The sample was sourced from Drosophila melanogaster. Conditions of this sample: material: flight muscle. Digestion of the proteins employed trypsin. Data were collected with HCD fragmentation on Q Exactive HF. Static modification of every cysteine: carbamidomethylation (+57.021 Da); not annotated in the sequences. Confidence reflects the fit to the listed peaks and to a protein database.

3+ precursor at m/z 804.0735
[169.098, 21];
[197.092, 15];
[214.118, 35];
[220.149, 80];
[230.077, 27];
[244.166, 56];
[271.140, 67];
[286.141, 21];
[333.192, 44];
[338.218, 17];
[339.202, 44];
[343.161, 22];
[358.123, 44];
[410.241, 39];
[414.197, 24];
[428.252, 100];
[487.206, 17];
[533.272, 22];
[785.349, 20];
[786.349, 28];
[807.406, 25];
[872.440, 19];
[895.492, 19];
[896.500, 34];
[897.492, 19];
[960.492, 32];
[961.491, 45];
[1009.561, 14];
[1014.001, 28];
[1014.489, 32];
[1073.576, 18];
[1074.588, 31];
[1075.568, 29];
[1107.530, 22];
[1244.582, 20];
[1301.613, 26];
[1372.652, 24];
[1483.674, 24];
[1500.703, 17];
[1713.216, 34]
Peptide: VNGIADNLIQAGHSDSATIAEWK (confidence 0.99)
Modifications: none
Molecular formula: C104H164N30O36
Calculated mass: 2409.1925 Da
Error: +2.6 ppm
Bond coverage: 11 of 22
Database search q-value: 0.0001
Neutral mass: 2409.199 Da
Annotation: 333.192 y2, 533.272 y4, 1107.530 y10, 1244.582 y11, 1301.613 y12, 1372.652 y13, 1500.703 y14, 807.406 y15^2, 1014.001 y19^2, 214.118 b2, 271.140 b3, 1483.674 y14-NH3, 197.092 b2-NH3, 343.161 internal DNL, 414.197 internal IADN